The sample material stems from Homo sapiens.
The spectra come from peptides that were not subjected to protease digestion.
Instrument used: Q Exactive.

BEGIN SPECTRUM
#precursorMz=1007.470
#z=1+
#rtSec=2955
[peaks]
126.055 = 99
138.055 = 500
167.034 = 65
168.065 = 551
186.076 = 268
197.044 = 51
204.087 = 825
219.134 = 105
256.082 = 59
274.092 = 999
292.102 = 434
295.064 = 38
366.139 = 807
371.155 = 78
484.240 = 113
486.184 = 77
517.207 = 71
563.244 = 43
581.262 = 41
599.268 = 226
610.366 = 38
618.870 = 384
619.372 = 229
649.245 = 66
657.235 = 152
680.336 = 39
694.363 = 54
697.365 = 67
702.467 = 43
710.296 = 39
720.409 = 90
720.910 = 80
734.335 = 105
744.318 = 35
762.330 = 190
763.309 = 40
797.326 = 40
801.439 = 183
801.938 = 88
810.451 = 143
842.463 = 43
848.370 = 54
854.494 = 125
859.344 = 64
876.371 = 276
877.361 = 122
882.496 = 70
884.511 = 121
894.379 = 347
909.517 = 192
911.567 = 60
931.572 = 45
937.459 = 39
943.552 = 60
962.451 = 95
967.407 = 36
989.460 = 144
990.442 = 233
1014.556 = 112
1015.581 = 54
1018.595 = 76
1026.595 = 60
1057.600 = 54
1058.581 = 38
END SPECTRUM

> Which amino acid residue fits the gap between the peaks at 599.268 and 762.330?
The residue mass of tyrosine (Y) is 163.063, which matches the gap of 163.062.

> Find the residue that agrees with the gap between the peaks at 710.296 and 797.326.
The distance between the peaks is 87.030, which fits the residue mass of serine (S), 87.032.

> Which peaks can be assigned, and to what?
710.296: y6
797.326: y7 +S
894.379: y8 +P
484.240: b5
599.268: b6 +D
762.330: b7 +Y
876.371: b8 +N
877.361: y8-NH3
581.262: b6-H2O
744.318: b7-H2O
859.344: b8-NH3
734.335: a7
989.460: parent-H2O
990.442: parent-NH3

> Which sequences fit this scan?
#1 LPSGEDYNL (0.99)

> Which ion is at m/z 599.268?
The ion b6 accounts for m/z 599.268: the first 6 residues (LPSGED), charge 1+.

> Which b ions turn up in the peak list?
b5, b6, b7 and b8.

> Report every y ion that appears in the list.
y6, y7 and y8.

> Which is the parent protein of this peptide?
Protein SGT1 homolog (SUGT1, Q9Y2Z0), residues 212 to 220.